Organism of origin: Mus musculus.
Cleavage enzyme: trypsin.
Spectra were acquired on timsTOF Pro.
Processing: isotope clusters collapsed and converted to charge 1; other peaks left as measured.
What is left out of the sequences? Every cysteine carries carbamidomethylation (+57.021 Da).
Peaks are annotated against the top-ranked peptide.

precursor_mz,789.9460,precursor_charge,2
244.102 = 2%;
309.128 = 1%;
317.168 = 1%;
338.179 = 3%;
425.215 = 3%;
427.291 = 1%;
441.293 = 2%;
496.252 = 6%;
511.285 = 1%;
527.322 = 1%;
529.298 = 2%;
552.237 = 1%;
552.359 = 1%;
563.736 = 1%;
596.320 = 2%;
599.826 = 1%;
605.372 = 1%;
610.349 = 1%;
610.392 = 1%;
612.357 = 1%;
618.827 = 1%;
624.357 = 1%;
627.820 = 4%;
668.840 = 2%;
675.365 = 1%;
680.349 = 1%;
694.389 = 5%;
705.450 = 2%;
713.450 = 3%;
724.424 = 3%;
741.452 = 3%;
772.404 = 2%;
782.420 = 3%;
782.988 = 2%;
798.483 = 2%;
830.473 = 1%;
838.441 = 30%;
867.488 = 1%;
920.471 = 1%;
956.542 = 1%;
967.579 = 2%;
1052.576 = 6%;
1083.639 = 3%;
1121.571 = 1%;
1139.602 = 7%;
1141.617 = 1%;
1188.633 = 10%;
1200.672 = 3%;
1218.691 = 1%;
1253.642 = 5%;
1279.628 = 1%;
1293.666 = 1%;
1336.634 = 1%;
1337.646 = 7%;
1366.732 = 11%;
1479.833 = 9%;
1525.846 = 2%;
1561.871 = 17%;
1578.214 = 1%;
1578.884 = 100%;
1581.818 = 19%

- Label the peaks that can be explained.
  338.179 [y2 +YR] | 425.215 [y3 +S] | 496.252 [y4 +A] | 694.389 [y6 +VV] | 838.441 [y8 +GS] | 1052.576 [y9 +K(+86.04)] | 1139.602 [y10 +S] | 1253.642 [y11 +N] | 1366.732 [y12 +L] | 1479.833 [y13 +L] | 527.322 [b5] | 741.452 [b6 +K(+86.04)] | 798.483 [b7 +G] | 1083.639 [b10 +SVV] | 675.365 [y12-NH3 2+] | 724.424 [b6-NH3] | 867.488 [b8-H2O] | 612.357 [b12-H2O 2+] | 1578.884 [precursor] | 529.298 [int(LNSK(+86.04))]

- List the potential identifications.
  1. VLLNSK(+86.04)GSVVASYR | probable

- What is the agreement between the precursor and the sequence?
  Theoretical m/z = 789.9461, thus error = -0.2 ppm.

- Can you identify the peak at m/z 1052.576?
  m/z 1052.576: y9, the last 9 residues (KGSVVASYR), charge 1+.

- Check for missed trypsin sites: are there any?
  None were missed.